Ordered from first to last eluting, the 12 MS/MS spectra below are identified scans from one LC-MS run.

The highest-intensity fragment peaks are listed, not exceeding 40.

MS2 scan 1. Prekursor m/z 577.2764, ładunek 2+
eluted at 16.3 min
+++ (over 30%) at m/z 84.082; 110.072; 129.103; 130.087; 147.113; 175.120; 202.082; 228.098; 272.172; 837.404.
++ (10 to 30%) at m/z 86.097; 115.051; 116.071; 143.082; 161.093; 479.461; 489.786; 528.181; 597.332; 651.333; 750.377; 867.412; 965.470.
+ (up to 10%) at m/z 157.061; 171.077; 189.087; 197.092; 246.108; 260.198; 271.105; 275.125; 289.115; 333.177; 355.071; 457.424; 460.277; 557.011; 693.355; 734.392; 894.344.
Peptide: SNSMHHEALK - 99%
Fragment assignments:
mz,ion
84.082,imm(K-NH3)
86.097,imm(L/I)
110.072,imm(H)
129.103,y1-H2O
130.087,y1-NH3
147.113,y1
202.082,b2
260.198,y2
271.105,b3-H2O
289.115,b3
460.277,y4
597.332,y5
734.392,y6
894.344,b8

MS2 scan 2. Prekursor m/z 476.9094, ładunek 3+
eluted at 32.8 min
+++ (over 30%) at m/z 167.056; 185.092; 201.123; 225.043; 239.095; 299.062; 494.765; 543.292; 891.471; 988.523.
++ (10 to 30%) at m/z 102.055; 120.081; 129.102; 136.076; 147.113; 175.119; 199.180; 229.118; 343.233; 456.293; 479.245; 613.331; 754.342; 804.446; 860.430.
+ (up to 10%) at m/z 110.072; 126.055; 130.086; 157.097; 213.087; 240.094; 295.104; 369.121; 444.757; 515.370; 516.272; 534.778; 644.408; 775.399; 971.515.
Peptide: VEDPPSC[+57.0215]EVIRK - 99%
Fragment assignments:
mz,ion
102.055,imm(E)
129.102,y1-H2O
130.086,y1-NH3
147.113,y1
157.097,int. PS-CO
185.092,int. PS
201.123,a2
213.087,int. DP
229.118,b2
494.765,y8^2
515.370,y4
534.778,y9-NH3^2
543.292,y9^2
644.408,y5
804.446,y6
891.471,y7
988.523,y8

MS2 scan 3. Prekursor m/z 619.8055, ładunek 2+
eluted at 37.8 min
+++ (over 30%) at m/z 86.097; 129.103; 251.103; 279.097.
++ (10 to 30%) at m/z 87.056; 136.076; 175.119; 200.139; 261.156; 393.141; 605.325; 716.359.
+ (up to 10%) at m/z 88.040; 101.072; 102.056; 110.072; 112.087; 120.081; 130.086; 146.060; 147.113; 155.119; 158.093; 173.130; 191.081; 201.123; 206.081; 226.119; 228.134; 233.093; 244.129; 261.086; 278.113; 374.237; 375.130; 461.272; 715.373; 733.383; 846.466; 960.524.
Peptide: DYNIQGSSINK - 99%
Fragment assignments:
mz,ion
86.097,imm(L/I)
87.056,imm(N)
88.040,a1
101.072,imm(Q)
129.103,y1-H2O
130.086,y1-NH3
136.076,imm(Y)
147.113,y1
173.130,int. SI-CO
200.139,int. NI-CO
201.123,int. SI
228.134,int. NI
244.129,y2-NH3
251.103,a2
261.086,b2-H2O
261.156,y2
278.113,int. YN
279.097,b2
374.237,y3
375.130,b3-H2O
393.141,b3
461.272,y4
605.325,y6
715.373,y7-H2O
716.359,y7-NH3
733.383,y7
846.466,y8

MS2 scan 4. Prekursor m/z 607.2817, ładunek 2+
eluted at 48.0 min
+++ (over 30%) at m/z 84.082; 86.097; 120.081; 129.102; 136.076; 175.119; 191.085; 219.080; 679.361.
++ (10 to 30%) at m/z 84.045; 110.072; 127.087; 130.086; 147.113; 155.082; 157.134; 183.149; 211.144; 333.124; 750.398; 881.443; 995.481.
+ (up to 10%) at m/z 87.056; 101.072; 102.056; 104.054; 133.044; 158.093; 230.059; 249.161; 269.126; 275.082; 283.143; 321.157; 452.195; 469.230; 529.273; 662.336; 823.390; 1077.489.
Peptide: M[+15.9949]ANMAPIMYR - 99%
Fragment assignments:
mz,ion
86.097,imm(L/I)
87.056,imm(N)
104.054,imm(M)
136.076,imm(Y)
155.082,b2-CH4SO
158.093,y1-NH3
175.119,y1
183.149,int. PI-CO
191.085,a2
211.144,int. PI
219.080,b2
269.126,b3-CH4SO
321.157,y2-NH3
333.124,b3
452.195,y3-NH3
662.336,y5-NH3
679.361,y5
750.398,y6
881.443,y7
995.481,y8

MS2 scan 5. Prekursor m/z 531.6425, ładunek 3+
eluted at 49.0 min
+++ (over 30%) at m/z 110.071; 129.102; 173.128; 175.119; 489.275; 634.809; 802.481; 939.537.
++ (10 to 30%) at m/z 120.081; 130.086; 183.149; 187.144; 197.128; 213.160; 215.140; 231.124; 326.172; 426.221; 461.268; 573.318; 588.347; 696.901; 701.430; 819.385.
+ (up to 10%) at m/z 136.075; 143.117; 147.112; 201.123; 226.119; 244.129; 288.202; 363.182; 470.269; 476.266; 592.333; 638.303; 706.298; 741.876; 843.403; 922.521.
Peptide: SLPLDKHTLVSNLR - 99%
Fragment assignments:
mz,ion
110.071,imm(H)
173.128,a2
175.119,y1
187.144,int. TL-CO
197.128,int. TL-H2O
201.123,b2
213.160,int. LV
215.140,int. TL
244.129,int. DK
288.202,y2
326.172,int. PLD
461.268,y8-H2O^2
470.269,y8^2
489.275,y4
588.347,y5
696.901,y12^2
701.430,y6
802.481,y7
922.521,y8-NH3
939.537,y8

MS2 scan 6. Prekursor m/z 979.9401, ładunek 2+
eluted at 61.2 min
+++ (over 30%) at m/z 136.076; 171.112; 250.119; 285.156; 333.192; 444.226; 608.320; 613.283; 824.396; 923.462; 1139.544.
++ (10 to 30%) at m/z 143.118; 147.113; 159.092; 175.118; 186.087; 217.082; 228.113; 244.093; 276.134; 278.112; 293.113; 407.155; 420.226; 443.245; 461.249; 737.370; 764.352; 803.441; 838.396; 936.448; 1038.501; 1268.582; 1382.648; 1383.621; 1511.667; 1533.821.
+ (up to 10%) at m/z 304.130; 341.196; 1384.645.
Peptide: VANYENETDVSEFQWK - 99%
Fragment assignments:
mz,ion
136.076,imm(Y)
143.118,a2
147.113,y1
159.092,imm(W)
171.112,b2
186.087,int. AN
217.082,int. TD
244.093,int. EN
250.119,int. NY-CO
276.134,int. FQ
278.112,int. NY
285.156,b3
293.113,int. YE
333.192,y2
407.155,int. NYE
444.226,y3-NH3
461.249,y3
608.320,y4
737.370,y5
824.396,y6
923.462,y7
1038.501,y8
1139.544,y9
1268.582,y10
1511.667,y12

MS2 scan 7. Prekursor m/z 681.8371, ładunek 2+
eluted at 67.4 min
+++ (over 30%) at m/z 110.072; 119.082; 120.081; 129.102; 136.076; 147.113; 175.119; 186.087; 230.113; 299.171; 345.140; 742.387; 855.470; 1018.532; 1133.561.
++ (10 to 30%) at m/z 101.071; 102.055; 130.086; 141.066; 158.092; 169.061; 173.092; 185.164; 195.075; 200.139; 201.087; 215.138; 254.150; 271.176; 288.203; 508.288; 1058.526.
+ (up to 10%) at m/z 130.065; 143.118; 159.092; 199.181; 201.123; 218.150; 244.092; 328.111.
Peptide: TQDYISFYGLR - 99%
Fragment assignments:
mz,ion
101.071,imm(Q)
120.081,imm(F)
136.076,imm(Y)
158.092,y1-NH3
175.119,y1
201.123,int. IS
230.113,b2
244.092,int. QD
271.176,y2-NH3
288.203,y2
328.111,b3-NH3
345.140,b3
508.288,y4
742.387,y6
855.470,y7
1018.532,y8
1133.561,y9

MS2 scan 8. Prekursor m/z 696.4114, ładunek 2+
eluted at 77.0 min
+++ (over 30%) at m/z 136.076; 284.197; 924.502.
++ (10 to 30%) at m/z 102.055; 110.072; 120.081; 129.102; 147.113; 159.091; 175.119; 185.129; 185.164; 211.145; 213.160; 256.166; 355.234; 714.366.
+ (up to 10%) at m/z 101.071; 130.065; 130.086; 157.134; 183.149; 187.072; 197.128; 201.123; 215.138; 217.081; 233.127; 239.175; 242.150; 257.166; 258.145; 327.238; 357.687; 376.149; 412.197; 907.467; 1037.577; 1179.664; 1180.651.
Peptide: VLAALPLPWQQR - 99%
Fragment assignments:
mz,ion
101.071,imm(Q)
157.134,int. LA-CO
159.091,imm(W)
175.119,y1
183.149,int. LP-CO
185.129,int. LA
185.164,a2
211.145,int. LP
213.160,b2
256.166,int. LAA
284.197,b3
327.238,a4
355.234,b4
412.197,int. PWQ
714.366,y5
924.502,y7
1179.664,y10

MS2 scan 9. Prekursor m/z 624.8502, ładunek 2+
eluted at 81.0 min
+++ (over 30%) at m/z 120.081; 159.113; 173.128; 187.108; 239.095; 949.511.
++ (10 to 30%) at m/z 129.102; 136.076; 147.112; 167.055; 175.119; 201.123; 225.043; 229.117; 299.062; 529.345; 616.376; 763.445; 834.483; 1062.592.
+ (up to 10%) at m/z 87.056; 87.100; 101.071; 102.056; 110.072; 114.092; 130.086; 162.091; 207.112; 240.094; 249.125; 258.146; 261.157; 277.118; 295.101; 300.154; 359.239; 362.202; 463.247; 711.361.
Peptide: SVLDAFSGIIAR - 99%
Fragment assignments:
mz,ion
120.081,imm(F)
159.113,a2
175.119,y1
187.108,b2
201.123,int. LD-CO
229.117,int. LD
258.146,int. SGI
300.154,int. LDA
359.239,y3
529.345,y5
616.376,y6
763.445,y7
834.483,y8
949.511,y9
1062.592,y10

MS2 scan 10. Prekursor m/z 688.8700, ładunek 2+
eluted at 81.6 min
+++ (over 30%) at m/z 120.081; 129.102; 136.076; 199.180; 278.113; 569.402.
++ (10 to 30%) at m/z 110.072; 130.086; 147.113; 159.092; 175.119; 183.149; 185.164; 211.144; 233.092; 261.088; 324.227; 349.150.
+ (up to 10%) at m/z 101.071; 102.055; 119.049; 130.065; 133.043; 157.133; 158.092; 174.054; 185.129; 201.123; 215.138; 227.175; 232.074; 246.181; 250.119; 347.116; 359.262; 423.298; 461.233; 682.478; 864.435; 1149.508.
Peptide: YNAC[+57.0215]WLPLLVK - 90%
Fragment assignments:
mz,ion
129.102,y1-H2O
130.086,y1-NH3
133.043,imm(C(cam))
136.076,imm(Y)
147.113,y1
159.092,imm(W)
183.149,int. LP-CO
199.180,int. LL-CO
211.144,int. LP
227.175,int. LL
232.074,int. AC[+57.0215]
246.181,y2
250.119,a2
261.088,b2-NH3
278.113,b2
324.227,int. LPL
347.116,int. C[+57.0215]W
349.150,b3
359.262,y3
423.298,int. PLLV
569.402,y5
682.478,y6

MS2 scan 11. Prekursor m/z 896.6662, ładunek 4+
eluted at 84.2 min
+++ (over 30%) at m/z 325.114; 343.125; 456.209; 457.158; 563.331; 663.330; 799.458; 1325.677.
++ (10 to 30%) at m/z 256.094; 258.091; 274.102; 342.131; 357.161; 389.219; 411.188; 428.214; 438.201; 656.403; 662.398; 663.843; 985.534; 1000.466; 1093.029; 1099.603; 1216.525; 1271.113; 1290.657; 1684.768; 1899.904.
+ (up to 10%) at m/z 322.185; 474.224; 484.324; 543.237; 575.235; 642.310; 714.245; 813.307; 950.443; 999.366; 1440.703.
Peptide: DGTSIIPEDDPC[+57.0215]VWVSKEDDPENWHVQIFR - 90%
Fragment assignments:
mz,ion
256.094,b3-H2O
258.091,int. PC[+57.0215]
274.102,b3
322.185,y2
342.131,int. PED
343.125,b4-H2O
357.161,int. PC[+57.0215]V
389.219,int. QIF
456.209,b5-H2O
457.158,int. PEDD
474.224,b5
543.237,int. PC[+57.0215]VW
563.331,y4
642.310,int. PC[+57.0215]VWV
662.398,y5
663.330,y10^2
714.245,int. PEDDPC[+57.0215]
799.458,y6
950.443,b17^2
985.534,y7
1093.029,y17^2
1271.113,y20^2
1325.677,y10
1440.703,y11
1684.768,b15
1899.904,b17

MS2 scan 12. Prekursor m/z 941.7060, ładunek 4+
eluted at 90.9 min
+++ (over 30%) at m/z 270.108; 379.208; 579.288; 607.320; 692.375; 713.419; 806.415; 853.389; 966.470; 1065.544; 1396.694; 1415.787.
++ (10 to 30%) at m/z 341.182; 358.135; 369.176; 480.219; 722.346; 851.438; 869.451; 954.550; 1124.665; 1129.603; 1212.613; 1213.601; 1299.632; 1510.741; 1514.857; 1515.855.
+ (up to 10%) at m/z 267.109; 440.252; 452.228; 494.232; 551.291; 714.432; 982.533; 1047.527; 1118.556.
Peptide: HEGGVVINPGSATGAYSSINQDVNPSFVLMDIDGFR - 99%
From protein: Vacuolar protein sorting-associated protein 29 (VPS29, Q9STT2)
Fragment assignments:
mz,ion
267.109,b2
358.135,int. NQD
379.208,y3
452.228,a5
480.219,b5
494.232,y4
551.291,a6
579.288,b6
607.320,y5
692.375,b7
722.346,y6
806.415,b8
853.389,y7
966.470,y8
1047.527,b11
1065.544,y9
1118.556,b12
1212.613,y10
1299.632,y11
1396.694,y12
1510.741,b16
Another precursor seems to contribute: GPDVVGSFGLLQPLADGLK (2+), giving b3 270.108, b4 369.176, y7 713.419, y11 1124.665, y14 1415.787, y15 1514.857

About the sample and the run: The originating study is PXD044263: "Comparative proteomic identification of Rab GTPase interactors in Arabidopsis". The biological source of the sample is Arabidopsis thaliana. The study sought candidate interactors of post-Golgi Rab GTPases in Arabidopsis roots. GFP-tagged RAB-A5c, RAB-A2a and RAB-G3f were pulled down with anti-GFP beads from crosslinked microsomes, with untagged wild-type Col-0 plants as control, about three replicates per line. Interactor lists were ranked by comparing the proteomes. Sample conditions: strain: Col-0; material: roots; treatment: naphthyl acetic acid; dose: 5 µM; time: 3 days after treatment (17 days growth); medium: 0.3x Murashige and Skoog, 1% sucrose, liquid; extract: anti-GFP co-immunoprecipitation of crosslinked microsomes. Cleavage enzyme: trypsin. What were the spectra measured on? Q Exactive.